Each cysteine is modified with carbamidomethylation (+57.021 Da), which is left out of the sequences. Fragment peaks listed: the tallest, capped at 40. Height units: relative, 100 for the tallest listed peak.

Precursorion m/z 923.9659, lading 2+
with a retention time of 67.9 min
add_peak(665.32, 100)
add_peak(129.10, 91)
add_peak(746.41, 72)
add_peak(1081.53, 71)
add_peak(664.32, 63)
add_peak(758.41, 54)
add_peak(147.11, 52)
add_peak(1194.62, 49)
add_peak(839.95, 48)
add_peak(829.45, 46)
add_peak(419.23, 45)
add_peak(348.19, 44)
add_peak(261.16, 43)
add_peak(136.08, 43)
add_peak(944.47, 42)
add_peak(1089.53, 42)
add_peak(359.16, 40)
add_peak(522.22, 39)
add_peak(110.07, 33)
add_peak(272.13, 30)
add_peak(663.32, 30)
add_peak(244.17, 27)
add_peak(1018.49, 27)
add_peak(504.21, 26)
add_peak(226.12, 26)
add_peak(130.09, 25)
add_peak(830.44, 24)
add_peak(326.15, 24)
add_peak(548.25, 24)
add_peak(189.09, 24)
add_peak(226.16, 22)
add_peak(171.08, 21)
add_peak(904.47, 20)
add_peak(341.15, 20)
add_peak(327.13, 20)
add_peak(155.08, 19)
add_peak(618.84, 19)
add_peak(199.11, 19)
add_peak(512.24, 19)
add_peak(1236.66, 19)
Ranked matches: {"STTSYILHDAPLEASNK": "very high"}
Modified residues: none
Molecular formula: C80H127N21O29
Monoisotopic mass: 1845.9109 Da
Precursor mass error: +3.5 ppm
Matched intensity: 57%
Cleavages seen: 10 of 16
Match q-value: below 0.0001
Protein: Mitochondrial genome maintenance protein MGM101 (MGM101, Q5AI97)
What each peak is: 147.11 (y1), 261.16 (y2), 348.19 (y3), 419.23 (y4), 758.41 (y7), 829.45 (y8), 944.47 (y9), 1081.53 (y10), 1194.62 (y11), 189.09 (b2), 1018.49 (b9), 1089.53 (b10), 129.10 (y1-H2O), 130.09 (y1-NH3), 171.08 (b2-H2O), 272.13 (b3-H2O), 359.16 (b4-H2O), 522.22 (b5-H2O), 110.07 (Imm-H), 136.08 (Imm-Y)

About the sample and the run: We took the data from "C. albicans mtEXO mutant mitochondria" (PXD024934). organism=Candida albicans. Experimental condition: material: isolated mitochondria; extract: FASP trypsin digest. The sample was digested using trypsin. Mass spectrometer: LTQ Orbitrap Elite. Fragmentation method: HCD.